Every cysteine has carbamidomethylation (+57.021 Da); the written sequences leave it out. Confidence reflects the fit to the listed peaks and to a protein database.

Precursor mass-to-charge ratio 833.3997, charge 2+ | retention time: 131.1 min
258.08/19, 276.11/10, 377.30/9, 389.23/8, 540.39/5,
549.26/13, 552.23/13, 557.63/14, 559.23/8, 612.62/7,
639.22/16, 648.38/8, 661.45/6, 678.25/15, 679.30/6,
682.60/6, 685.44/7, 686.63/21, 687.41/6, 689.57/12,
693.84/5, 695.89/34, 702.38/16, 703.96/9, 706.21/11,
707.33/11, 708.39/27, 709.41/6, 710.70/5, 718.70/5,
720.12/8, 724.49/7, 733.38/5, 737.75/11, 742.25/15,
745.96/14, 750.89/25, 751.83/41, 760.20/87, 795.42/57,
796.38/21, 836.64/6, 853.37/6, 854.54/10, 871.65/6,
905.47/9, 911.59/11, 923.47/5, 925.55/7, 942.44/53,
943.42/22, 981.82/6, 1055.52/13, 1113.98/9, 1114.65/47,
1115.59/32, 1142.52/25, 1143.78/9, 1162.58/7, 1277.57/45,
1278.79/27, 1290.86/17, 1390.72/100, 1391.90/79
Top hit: DNFFSLFSRYLQE
Match confidence: near certain
Molecular formula: C78H108N18O23
Intensity explained: 62%
Backbone bonds with an ion: 10 of 12
Source protein: Probable UTP--glucose-1-phosphate uridylyltransferase (fyu1, P78811)
Residues the ladder does not order: D1-F3
Interpreted peaks:
258.08 → y2-H2O
276.11 → y2
377.30 → b3
389.23 → y3
552.23 → y4
695.89 → b11^2+
708.39 → y5
709.41 → y5 iso1
724.49 → b6
760.20 → b12^2+
795.42 → y6
796.38 → y6 iso1
853.37 → b7-H2O
925.55 → y7-NH3
942.44 → y7
943.42 → y7 iso1
1055.52 → y8
1114.65 → b9
1115.59 → b9 iso1
1142.52 → y9
1277.57 → b10
1390.72 → b11
1391.90 → b11 iso1

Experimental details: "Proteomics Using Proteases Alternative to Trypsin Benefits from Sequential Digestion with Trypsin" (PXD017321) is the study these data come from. The biological source of the sample is Schizosaccharomyces pombe OY26. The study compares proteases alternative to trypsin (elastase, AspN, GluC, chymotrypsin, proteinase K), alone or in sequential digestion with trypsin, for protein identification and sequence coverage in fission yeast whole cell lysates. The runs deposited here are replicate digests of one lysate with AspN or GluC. Sample details: strain: oy26; material: whole cell lysate; extract: in-gel digest with AspN. Proteins were digested with Asp-N. Precursors were fragmented using CID; instrument: LTQ Orbitrap Elite. Fragments were measured at unit resolution, so match them within 0.5 m/z.